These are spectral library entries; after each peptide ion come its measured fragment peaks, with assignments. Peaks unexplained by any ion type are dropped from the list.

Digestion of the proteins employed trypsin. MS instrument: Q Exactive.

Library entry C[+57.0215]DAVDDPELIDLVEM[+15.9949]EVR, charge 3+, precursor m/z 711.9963
175.118(999) (y1);
274.186(510) (y2);
276.065(367) (b2);
340.186(139) (int(PEL));
342.201(458) (int(LID));
347.101(618) (b3);
446.171(398) (b4);
486.268(176) (y4-CH4SO);
550.271(122) (y4);
615.308(448) (y5-CH4SO);
676.223(564) (b6);
679.304(857) (y5);
714.378(438) (y6-CH4SO);
778.370(661) (y6);
827.462(190) (y7-CH4SO);
902.315(660) (b8);
942.483(576) (y8-CH4SO);
1006.480(667) (y8);
1015.393(149) (b9);
1016.389(168) (b9 M+1)
Certainty: almost certain, 99%